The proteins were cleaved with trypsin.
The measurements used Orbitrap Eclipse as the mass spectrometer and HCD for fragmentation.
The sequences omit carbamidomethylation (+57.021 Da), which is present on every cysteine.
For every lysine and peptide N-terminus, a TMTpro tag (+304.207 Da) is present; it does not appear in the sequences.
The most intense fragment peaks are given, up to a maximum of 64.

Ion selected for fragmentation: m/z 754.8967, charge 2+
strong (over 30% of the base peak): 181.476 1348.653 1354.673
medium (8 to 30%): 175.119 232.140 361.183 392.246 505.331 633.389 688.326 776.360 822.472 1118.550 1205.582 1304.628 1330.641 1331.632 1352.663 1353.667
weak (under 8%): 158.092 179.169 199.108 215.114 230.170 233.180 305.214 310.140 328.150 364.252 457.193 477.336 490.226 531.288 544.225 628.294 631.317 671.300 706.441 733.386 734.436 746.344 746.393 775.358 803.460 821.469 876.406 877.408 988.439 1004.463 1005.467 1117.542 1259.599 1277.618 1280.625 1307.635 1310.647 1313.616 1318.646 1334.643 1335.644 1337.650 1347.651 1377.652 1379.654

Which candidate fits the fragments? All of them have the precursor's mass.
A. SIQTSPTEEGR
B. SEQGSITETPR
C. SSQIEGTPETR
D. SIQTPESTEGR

The peptide is SIQTSPTEEGR (A).

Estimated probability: 0.99
Assigned peaks:
175.119 y1+
232.140 y2+
361.183 y3+
490.226 y4+
688.326 y6+
775.358 y7+
876.406 y8+
1004.463 y9+
1117.542 y10+
392.246 b1+
505.331 b2+
633.389 b3+
734.436 b4+
821.469 b5+
158.092 y1-NH3+
215.114 y2-NH3+
671.300 y6-NH3+
803.460 b5-H2O+
364.252 a1+
477.336 a2+
706.441 a4+
310.140 int. PTE-H2O
328.150 int. PTE
457.193 int. PTEE
305.214 whole tag